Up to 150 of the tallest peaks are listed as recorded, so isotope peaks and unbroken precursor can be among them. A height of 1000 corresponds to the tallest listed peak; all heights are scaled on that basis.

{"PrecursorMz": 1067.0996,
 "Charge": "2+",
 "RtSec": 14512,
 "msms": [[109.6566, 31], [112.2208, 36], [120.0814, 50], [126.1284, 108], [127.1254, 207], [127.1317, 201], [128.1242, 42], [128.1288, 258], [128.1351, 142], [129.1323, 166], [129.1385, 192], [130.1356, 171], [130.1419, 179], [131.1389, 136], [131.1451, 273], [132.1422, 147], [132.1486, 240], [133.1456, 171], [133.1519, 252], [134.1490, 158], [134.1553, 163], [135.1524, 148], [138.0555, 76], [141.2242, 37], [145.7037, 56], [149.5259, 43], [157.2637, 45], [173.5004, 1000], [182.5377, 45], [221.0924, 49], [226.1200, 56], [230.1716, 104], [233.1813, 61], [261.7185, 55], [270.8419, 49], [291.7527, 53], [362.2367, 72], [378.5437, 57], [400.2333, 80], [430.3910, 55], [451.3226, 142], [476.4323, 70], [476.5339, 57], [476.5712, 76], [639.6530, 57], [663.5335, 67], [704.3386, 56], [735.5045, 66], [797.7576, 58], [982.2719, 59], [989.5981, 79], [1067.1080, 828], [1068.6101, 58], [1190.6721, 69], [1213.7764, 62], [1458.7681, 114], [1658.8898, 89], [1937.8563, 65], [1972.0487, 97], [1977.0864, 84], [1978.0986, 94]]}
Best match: [TMTpro]-GLSLGSAVNSPVLFSPAGR, probability 0.90
Modifications: a TMTpro tag on the N-terminus
Formula: C89[13C]7H158N24[15N]2O28
Backbone bonds with an ion: 6 of 18
Protein: Nuclear pore complex protein Nup133 (Nup133, Q8R0G9)
Measured neutral mass: 2132.185 Da
Residues the ladder does not order: S3-L4, G5-V8, N9-S10, P11-S15, P16-R19
Annotated peaks: 400.2333 y4+; 1458.7681 y15+; 1658.8898 y17+; 362.2367 b1+; 989.5981 b8+; 1190.6721 b10+; 1067.1080 prec++; 120.0814 immonium F; 126.1284 reporter ion; 127.1254 reporter ion; 127.1317 reporter ion; 128.1242 reporter ion; 128.1288 reporter ion; 128.1351 reporter ion; 129.1323 reporter ion; 129.1385 reporter ion; 130.1356 reporter ion; 130.1419 reporter ion; 131.1389 reporter ion; 131.1451 reporter ion; 132.1422 reporter ion; 132.1486 reporter ion; 133.1456 reporter ion; 133.1519 reporter ion; 134.1490 reporter ion; 134.1553 reporter ion; 135.1524 reporter ion

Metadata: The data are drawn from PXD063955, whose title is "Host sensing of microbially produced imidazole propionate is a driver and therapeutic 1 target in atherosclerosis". Source species: Mus musculus. Proteins were digested with trypsin. Peptides were fragmented with HCD and the spectra were recorded on Orbitrap Fusion.